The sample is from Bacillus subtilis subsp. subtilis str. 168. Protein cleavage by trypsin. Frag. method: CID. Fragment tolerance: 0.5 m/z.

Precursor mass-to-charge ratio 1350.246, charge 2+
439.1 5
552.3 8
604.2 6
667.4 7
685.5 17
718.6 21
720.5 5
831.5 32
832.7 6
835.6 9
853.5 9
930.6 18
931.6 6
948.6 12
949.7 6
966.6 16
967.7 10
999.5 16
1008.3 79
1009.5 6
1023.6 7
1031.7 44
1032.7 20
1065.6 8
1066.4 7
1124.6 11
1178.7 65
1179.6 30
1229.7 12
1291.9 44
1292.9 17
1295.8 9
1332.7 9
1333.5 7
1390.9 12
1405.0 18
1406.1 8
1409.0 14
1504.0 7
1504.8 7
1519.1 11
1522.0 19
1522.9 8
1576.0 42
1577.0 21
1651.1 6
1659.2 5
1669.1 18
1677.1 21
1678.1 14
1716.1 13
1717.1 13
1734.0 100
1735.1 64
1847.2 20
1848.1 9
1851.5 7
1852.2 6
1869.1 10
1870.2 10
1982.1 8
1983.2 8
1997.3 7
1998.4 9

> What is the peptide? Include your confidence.
1) ELTILDPALGTGNLLFTVLNQLSEK	0.99

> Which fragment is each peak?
[(552.3, "b5-H2O"), (667.4, "b6-H2O"), (685.5, "b6"), (718.6, "y6"), (831.5, "y7"), (832.7, "y7 iso1"), (835.6, "b8-H2O"), (853.5, "b8"), (930.6, "y8"), (931.6, "y8 iso1"), (948.6, "b9-H2O"), (966.6, "b9"), (967.7, "b9 iso1"), (1008.3, "y19²⁺"), (1023.6, "b10"), (1031.7, "y9"), (1032.7, "y9 iso1"), (1065.6, "y20²⁺"), (1178.7, "y10"), (1179.6, "y10 iso1"), (1291.9, "y11"), (1292.9, "y11 iso1"), (1295.8, "b13"), (1390.9, "b14-H2O"), (1405.0, "y12"), (1406.1, "y12 iso1"), (1409.0, "b14"), (1504.0, "b15-H2O"), (1504.8, "b15-NH3"), (1519.1, "y13"), (1522.0, "b15"), (1522.9, "b15 iso1"), (1576.0, "y14"), (1577.0, "y14 iso1"), (1651.1, "b16-H2O"), (1659.2, "y15-H2O"), (1669.1, "b16"), (1677.1, "y15"), (1678.1, "y15 iso1"), (1716.1, "y16-H2O"), (1717.1, "y16-H2O iso1"), (1734.0, "y16"), (1735.1, "y16 iso1"), (1847.2, "y17"), (1848.1, "y17 iso1"), (1852.2, "b18-NH3"), (1869.1, "b18"), (1870.2, "b18 iso1"), (1982.1, "b19"), (1983.2, "b19 iso1"), (1997.3, "y19-H2O"), (1998.4, "y19-H2O iso1")]

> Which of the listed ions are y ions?
y6, y7, y8, y9, y10, y11, y12, y13, y14, y15, y16, y17, y19 and y20.

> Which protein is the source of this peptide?
Uncharacterized protein YtxK (ytxK, P37876), residues 119 to 143.

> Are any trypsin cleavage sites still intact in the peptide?
No missed sites.

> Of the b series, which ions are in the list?
b6, b8, b9, b10, b13, b14, b15, b16, b18 and b19.